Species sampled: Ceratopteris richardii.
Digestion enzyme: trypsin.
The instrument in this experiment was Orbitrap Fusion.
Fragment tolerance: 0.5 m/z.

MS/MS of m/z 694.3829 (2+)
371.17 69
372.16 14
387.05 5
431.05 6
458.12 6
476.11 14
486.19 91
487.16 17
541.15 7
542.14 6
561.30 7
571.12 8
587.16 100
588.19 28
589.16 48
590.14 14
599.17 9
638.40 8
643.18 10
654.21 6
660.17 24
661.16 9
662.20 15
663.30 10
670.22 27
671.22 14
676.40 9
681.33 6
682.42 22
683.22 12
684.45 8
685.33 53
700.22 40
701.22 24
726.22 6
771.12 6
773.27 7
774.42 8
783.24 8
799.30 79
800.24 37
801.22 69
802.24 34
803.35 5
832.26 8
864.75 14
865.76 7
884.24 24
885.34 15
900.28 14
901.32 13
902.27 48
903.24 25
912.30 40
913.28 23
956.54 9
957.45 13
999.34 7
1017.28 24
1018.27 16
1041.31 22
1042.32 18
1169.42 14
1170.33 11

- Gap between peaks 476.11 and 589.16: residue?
  The spacing of 113.05 matches leucine or isoleucine (L/I), whose residue mass is 113.08.

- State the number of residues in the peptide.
  Number of residues: 13.

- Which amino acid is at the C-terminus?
  R = arginine.

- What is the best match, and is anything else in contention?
  #1 AFGAELVLTDPVR, 99%

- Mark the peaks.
  y3 (371.17) | y3 13C (372.16) | b5-H2O (458.12) | b5 (476.11) | y4 (486.19) | y4 13C (487.16) | b6-H2O (571.12) | y5 (587.16) | y5 13C (588.19) | b6 (589.16) | b6 13C (590.14) | b7-H2O (670.22) | b7-H2O 13C (671.22) | prec-H2O^2+ (685.33) | y6 (700.22) | y6 13C (701.22) | a8 (773.27) | b8-H2O (783.24) | y7 (799.30) | y7 13C (800.24) | b8 (801.22) | b8 13C (802.24) | b9-H2O (884.24) | b9-H2O 13C (885.34) | b9 (902.27) | b9 13C (903.24) | y8 (912.30) | y8 13C (913.28) | b10-H2O (999.34) | b10 (1017.28) | b10 13C (1018.27) | y9 (1041.31) | y9 13C (1042.32) | y11 (1169.42) | y11 13C (1170.33)

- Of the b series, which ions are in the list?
  b5, b6, b8, b9 and b10.

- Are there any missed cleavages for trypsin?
  None were missed.

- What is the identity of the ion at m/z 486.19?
  It is y4 at m/z 486.19: the last 4 residues (DPVR), charge 1+.